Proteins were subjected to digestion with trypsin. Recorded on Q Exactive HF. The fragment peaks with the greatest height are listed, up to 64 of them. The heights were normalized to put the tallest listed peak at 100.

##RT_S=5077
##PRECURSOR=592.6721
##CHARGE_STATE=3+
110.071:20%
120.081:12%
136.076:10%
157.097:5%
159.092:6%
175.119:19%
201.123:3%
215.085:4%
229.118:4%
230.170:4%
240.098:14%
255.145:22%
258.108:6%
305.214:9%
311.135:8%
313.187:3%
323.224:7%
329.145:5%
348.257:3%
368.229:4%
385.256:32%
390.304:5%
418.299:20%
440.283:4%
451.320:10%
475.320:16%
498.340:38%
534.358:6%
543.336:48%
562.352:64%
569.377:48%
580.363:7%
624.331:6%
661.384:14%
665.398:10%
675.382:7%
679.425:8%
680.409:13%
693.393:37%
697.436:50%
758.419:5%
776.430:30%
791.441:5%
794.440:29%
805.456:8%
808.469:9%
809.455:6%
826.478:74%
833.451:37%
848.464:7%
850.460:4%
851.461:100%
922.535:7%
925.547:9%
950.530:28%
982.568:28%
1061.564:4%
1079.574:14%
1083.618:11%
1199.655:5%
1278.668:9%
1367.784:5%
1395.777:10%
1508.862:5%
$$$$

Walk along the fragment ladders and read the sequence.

The 3+ precursor at m/z 592.6721 corresponds to a neutral mass of 1774.994 Da.

From the C-terminus, the y series, with water plus one proton (19.018) as its origin:
y1 175.119: +156.101 = R
y3 385.256: +210.137 = possibly L/I + P
y4 498.340: +113.084 = L/I
y5 569.377: +71.037 = A
y6 697.436: +128.059 = Q
y7 826.478: +129.042 = E
y8 925.547: +99.069 = V
y9 982.568: +57.021 = G
y10 1083.618: +101.050 = T
MH+ minus the last y ion: 692.38 = a gap that this step does not resolve

Take a proton (1.007) as the start and read the b series from the N-terminus:
b1 418.299: +417.292 = L/I with the terminal +304.21
b2 475.320: +57.021 = G
b3 562.352: +87.032 = S
b4 693.393: +131.041 = M
b5 794.440: +101.047 = T
b6 851.461: +57.021 = G
b7 950.530: +99.069 = V
b8 1079.574: +129.044 = E
b10 1278.668: +199.094 = possibly A + Q

What the steps support is (+304.21)-LGSMTGVEQAL[gap 210.137]R; they leave the rest open. Mass does not tell L from I, so L stands for either.

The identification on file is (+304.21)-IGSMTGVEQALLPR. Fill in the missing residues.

The gap of 210.137 is LP, calculated 210.137.
Calculated mass 1774.994 Da; observed 1774.994 Da.

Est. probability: 99%
Marked peaks: 157.097 = int(GV) | 175.119 = y1 | 201.123 = int(VE-CO) | 229.118 = int(VE) | 240.098 = int(EQ-H2O) | 255.145 = y2-NH3 | 258.108 = int(EQ) | 305.214 = tag ion | 311.135 = int(EQA-H2O) | 313.187 = int(QAL) | 329.145 = int(EQA) | 368.229 = y3-NH3 | 385.256 = y3 | 390.304 = a1 | 418.299 = b1 | 475.320 = b2 | 498.340 = y4 | 534.358 = a3 | 562.352 = b3 | 569.377 = y5 | 665.398 = a4 | 675.382 = b4-H2O | 680.409 = y6-NH3 | 693.393 = b4 | 697.436 = y6 | 776.430 = b5-H2O | 794.440 = b5 | 808.469 = y7-H2O | 809.455 = y7-NH3 | 826.478 = y7 | 833.451 = b6-H2O | 851.461 = b6 | 922.535 = a7 | 925.547 = y8 | 950.530 = b7 | 982.568 = y9 | 1061.564 = b8-H2O | 1079.574 = b8 | 1083.618 = y10 | 1278.668 = b10